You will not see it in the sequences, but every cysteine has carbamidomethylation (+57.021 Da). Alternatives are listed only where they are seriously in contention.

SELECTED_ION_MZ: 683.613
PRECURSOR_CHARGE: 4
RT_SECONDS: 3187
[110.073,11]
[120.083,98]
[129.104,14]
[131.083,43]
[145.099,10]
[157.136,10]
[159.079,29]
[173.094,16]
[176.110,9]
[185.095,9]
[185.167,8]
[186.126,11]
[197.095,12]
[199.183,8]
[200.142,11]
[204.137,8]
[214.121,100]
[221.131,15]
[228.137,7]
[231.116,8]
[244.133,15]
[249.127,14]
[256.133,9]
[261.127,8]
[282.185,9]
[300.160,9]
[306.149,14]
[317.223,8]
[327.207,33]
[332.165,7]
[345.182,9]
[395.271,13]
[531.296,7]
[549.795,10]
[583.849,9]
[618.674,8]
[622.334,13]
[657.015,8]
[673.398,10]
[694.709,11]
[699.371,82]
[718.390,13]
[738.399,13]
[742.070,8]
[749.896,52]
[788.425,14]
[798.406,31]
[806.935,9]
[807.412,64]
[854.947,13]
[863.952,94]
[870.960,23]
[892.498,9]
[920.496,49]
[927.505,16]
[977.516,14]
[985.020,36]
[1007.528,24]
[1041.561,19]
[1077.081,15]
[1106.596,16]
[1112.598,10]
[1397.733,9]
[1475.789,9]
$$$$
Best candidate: SAFTTAAIDLGAHPEYLGKN[+0.9840]DIQLGK
Estimated probability: 0.95
Runners-up: n/a
Molecular formula: C122H191N31O40
Theoretical neutral mass: 2730.3865 Da
Protein: Ornithine carbamoyltransferase (argF, A0AAW9K323)
Neutral mass: 2730.423 Da
Order taken from the database: S1-A2, G11-A12, P14-K19, D21-Q23, G25-K26
Annotation: 204.137 y(2), 317.223 y(3), 673.398 y(6), 788.425 y(7), 1475.789 y(13), 738.399 y(13)^2, 806.935 y(14)^2, 870.960 y(16)^2, 927.505 y(17)^2, 618.674 y(17)^3, 985.020 y(18)^2, 657.015 y(18)^3, 1041.561 y(19)^2, 694.709 y(19)^3, 1077.081 y(20)^2, 718.390 y(20)^3, 1112.598 y(21)^2, 742.070 y(21)^3, 159.079 b(2), 306.149 b(3), 129.104 y(1)-H2O, 186.126 y(2)-H2O, 131.083 a(2), 244.133 int TAA, 300.160 int AID, 345.182 int TTAA, 110.073 H immonium, 120.083 F immonium

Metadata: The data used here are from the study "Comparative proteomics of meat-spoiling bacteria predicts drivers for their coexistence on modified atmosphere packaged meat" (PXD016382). The peptides result from digestion with trypsin. Data were collected with HCD fragmentation on Q Exactive HF-X.